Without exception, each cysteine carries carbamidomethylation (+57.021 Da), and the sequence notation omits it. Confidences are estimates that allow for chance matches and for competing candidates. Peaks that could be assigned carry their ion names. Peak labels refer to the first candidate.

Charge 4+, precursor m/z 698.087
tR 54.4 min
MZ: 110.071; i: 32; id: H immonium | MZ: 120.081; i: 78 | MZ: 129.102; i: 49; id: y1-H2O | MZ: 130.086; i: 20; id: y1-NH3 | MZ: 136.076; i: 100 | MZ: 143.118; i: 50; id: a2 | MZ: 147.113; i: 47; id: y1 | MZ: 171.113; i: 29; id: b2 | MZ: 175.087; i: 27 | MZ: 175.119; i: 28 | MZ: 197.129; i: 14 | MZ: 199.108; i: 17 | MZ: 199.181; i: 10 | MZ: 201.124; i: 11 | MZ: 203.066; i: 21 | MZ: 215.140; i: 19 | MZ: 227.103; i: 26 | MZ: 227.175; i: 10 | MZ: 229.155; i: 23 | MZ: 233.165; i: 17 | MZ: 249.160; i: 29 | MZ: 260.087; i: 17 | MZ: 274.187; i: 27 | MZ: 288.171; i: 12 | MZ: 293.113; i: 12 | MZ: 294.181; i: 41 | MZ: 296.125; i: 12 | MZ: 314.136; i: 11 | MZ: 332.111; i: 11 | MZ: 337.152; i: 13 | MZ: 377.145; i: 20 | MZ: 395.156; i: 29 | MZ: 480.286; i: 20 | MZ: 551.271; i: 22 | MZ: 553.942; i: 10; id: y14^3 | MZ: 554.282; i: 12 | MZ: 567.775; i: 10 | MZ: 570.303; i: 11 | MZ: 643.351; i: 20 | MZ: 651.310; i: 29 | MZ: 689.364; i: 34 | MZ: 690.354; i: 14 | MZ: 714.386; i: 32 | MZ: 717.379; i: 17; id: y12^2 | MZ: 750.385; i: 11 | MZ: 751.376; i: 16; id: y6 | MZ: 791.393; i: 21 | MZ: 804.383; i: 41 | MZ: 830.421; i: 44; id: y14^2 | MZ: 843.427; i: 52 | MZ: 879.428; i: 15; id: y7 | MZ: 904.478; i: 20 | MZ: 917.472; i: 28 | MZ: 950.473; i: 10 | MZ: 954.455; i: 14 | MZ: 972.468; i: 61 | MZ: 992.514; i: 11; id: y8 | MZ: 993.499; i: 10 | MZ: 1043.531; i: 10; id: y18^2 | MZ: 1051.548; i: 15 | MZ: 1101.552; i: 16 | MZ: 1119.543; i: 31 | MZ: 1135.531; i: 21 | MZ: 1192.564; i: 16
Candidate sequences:
  AVASEDMPESLPEAEQLLQHHQAMK [probable]
Chemical formula: C118H189N33O41S2; Calculated monoisotopic mass: 2788.3160 Da; Explained intensity: 23%; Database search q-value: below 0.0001; Protein match: Spectrin beta chain (SPTB, G1SD01); Position in protein: 1037-1061; Protein's organism: Oryctolagus cuniculus; Neutral mass: 2788.319 Da; Residues whose order the peaks leave open: A1-V2, A3-M7, P8-L11, P12-E13, A14-L17, H20-M24

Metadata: Sample: Oryctolagus cuniculus. Sample details: material: brain-derived extracellular vesicles. Proteins were proteolysed with trypsin. Spectra were acquired on Orbitrap Exploris 240.